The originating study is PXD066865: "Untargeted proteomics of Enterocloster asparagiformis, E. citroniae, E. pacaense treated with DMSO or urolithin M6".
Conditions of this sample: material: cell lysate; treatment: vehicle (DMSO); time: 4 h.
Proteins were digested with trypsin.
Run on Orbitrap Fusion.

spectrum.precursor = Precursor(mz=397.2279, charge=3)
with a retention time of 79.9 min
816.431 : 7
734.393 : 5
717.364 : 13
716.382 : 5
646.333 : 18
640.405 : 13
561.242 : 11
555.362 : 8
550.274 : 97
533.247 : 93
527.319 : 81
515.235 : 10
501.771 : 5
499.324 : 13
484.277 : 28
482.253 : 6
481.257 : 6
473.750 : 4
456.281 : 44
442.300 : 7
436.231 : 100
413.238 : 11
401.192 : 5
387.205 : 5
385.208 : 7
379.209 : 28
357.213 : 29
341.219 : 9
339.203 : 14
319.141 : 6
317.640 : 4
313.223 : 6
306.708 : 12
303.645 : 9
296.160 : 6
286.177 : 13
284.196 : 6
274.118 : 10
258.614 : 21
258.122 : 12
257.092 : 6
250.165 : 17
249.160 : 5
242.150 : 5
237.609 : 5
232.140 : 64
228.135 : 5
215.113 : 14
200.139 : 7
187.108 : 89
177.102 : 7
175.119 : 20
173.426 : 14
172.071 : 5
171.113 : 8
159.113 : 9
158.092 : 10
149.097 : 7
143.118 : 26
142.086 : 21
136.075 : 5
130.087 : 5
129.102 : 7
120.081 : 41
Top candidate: AVK[Carboxymethyl]VAINGFGR
Posterior probability: 0.75
Also possible: anything else, 0.25
Observed mass: 1188.662 Da
Peak annotations:
y1+: 175.119
y2+: 232.140
y3+: 379.209
y4+: 436.231
y5+: 550.274
y7+: 734.393
b2+: 171.113
b3+: 357.213
b4+: 456.281
b5+: 527.319
b6+: 640.405
y1-NH3+: 158.092
y2-NH3+: 215.113
y5-NH3+: 533.247
y6-NH3+: 646.333
y7-NH3+: 717.364
y8-NH3+: 816.431
y9-NH3++: 501.771
b3-H2O+: 339.203
a2+: 143.118
a5+: 499.324
int NG: 172.071
int IN-CO: 200.139
int IN: 228.135
int VAI: 284.196
int VK[Carboxymethyl]: 286.177
int NGF: 319.141
immonium F: 120.081